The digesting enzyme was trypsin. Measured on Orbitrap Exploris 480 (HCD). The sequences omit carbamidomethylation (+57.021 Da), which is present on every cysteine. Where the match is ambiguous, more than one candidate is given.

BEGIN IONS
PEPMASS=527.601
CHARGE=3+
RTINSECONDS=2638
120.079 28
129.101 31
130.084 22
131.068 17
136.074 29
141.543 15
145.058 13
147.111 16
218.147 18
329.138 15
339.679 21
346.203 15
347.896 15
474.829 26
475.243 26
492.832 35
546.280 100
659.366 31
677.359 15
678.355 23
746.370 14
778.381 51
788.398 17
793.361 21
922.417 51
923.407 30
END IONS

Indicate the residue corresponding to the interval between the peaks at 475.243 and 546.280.
A residue mass of 71.037, that of alanine (A), matches the observed gap of 71.037.

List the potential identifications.
- GSYRELSEIAEQAK, 99%

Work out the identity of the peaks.
m/z 147.111: y1
m/z 218.147: y2
m/z 346.203: y3
m/z 475.243: y4
m/z 546.280: y5
m/z 659.366: y6
m/z 788.398: y7
m/z 145.058: b2
m/z 793.361: b7
m/z 922.417: b8
m/z 129.101: y1-H2O
m/z 130.084: y1-NH3
m/z 136.074: Y immonium